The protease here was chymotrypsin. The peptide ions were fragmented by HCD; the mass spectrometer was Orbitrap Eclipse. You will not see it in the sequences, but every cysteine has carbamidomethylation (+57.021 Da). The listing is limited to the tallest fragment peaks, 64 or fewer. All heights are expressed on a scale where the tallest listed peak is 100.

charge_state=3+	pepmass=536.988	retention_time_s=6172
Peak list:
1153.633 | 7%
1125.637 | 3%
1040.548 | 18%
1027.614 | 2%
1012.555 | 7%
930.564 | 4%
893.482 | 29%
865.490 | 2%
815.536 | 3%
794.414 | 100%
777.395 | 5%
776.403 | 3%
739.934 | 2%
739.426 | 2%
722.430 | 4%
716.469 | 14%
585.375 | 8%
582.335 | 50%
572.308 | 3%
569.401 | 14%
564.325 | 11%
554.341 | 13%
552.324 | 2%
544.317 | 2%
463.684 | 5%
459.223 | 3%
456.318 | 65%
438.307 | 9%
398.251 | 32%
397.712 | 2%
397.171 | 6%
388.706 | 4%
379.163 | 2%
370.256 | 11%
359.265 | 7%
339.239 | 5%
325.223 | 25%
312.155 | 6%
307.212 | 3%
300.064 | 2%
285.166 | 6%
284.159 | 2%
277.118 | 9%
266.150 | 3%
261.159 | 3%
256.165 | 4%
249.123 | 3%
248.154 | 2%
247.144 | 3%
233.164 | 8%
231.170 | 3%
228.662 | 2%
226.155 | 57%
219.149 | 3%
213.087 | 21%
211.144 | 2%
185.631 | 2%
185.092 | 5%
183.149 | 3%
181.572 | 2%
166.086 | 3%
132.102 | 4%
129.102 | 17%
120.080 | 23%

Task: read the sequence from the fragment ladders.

A neutral mass of 1607.942 Da follows from the precursor at m/z 536.988 with charge 3+.

y series from the C-terminal end, starting value H2O + H+ (19.018):
y1 132.102: +113.084 = L/I
y2 231.170: +99.068 = V
y3 359.265: +128.095 = K
y4 456.318: +97.053 = P
y5 569.401: +113.083 = L/I
y6 716.469: +147.068 = F
y7 815.536: +99.067 = V
y8 930.564: +115.028 = D
y9 1027.614: +97.050 = P
From the last y ion to the whole peptide (MH+): 581.34 = an unread stretch

b ions: N-terminus first, starting mass one proton (1.007):
b2 285.166: +284.159 = a gap (could be Q + R, in either order)
b3 398.251: +113.085 = L/I
b5 582.335: +184.084 = a gap (could be P + S, in either order)
b7 794.414: +212.079 = a gap (could be D + P, in either order)
b8 893.482: +99.068 = V
b9 1040.548: +147.066 = F
b10 1153.633: +113.085 = L/I

Combined: [284.159 Da]L[184.084 Da]PDVFLPKVL. These steps give only the mass of each gap. Mass does not tell L from I, so L stands for either.

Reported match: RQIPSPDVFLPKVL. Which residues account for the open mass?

Gap 284.159 -> RQ (284.160)
Gap 184.084 -> PS (184.085)
Whole peptide: calculated 1607.940 Da, measured 1607.942.

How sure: 99%
Fragment annotation: immonium F at 120.080; y1 at 132.102; internal-IP-CO at 183.149; internal-PS at 185.092; internal-IP at 211.144; internal-PD at 213.087; internal-VF-CO at 219.149; internal-PK at 226.155; y4 2+ at 228.662; y2 at 231.170; internal-FL-CO at 233.164; internal-VF at 247.144; b4 2+ at 248.154; internal-FL at 261.159; b2 at 285.166; internal-PDV at 312.155; internal-PKV at 325.223; internal-LPK at 339.239; y3 at 359.265; a3 at 370.256; b7-H2O 2+ at 388.706; internal-PSPD at 397.171; b7 2+ at 397.712; b3 at 398.251; y4-H2O at 438.307; y4 at 456.318; internal-PDVF at 459.223; a5 at 554.341; b5-H2O at 564.325; y5 at 569.401; internal-PDVFL at 572.308; b5 at 582.335; y6 at 716.469; b13 2+ at 739.426; b13 2+ iso1 at 739.934; b7-H2O at 776.403; b7 at 794.414; y7 at 815.536; a8 at 865.490; b8 at 893.482; y8 at 930.564; a9 at 1012.555; y9 at 1027.614; b9 at 1040.548; a10 at 1125.637; b10 at 1153.633